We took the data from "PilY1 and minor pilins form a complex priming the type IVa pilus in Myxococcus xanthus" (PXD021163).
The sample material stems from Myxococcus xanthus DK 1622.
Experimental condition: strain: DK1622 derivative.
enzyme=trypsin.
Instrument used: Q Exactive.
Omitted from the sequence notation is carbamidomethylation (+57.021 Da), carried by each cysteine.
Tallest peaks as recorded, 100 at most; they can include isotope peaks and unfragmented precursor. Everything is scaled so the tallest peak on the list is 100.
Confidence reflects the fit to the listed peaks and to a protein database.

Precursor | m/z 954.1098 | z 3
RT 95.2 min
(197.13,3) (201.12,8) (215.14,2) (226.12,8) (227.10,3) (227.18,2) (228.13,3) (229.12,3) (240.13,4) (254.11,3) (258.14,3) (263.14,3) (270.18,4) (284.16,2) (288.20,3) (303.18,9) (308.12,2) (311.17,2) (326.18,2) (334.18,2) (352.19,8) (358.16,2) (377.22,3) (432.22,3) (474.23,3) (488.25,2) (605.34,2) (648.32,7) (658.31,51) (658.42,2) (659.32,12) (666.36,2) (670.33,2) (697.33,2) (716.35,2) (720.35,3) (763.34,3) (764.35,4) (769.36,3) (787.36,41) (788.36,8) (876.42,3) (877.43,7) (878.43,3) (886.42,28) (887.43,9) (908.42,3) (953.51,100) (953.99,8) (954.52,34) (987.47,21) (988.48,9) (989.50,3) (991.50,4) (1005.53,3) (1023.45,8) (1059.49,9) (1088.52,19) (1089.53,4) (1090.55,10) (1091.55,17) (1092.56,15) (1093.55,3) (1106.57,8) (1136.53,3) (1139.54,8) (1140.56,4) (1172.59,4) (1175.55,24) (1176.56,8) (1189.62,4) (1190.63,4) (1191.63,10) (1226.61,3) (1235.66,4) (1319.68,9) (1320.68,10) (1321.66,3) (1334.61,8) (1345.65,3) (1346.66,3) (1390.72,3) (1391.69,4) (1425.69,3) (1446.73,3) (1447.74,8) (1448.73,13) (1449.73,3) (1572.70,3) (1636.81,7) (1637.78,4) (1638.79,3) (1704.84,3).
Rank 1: VTGFSLDGMDLESYGLSTTVEPEEQR
Estimated probability: 99%
Molecular formula: C122H190N30O47S
Intensity explained: 43%
Bond coverage: 17 of 25
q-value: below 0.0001
Protein: Transglutaminase-like superfamily domain protein (MXAN_5953, Q1CZT3)
Position in protein: 197-222
Neutral mass: 2859.308 Da
Residues the ladder does not order: V1-T2, F4-L6, G8-M9, E12-Y14, P22-E23, Q25-R26
Labelled peaks: y2 303.18, y3 432.22, y5 658.31, y6 787.36, y7 886.42, y8 987.47, y9 1088.52, y10 1175.55, y12 1345.65, b2 201.12, b3 258.14, b6 605.34, b7 720.35, b9 908.42, b10 1023.45, b11 1136.53, b15 1572.70, y6-H2O 769.36, b3-H2O 240.13, b5-H2O 474.23, b13-H2O 1334.61, int EP 227.10, int LD 229.12, int SYG 308.12, int DLE 358.16, y5 iso1 659.32, y6 iso1 788.36, y7 iso1 887.43, y8 iso1 988.48, y9 iso1 1089.53, y10 iso1 1176.56, y12 iso1 1346.66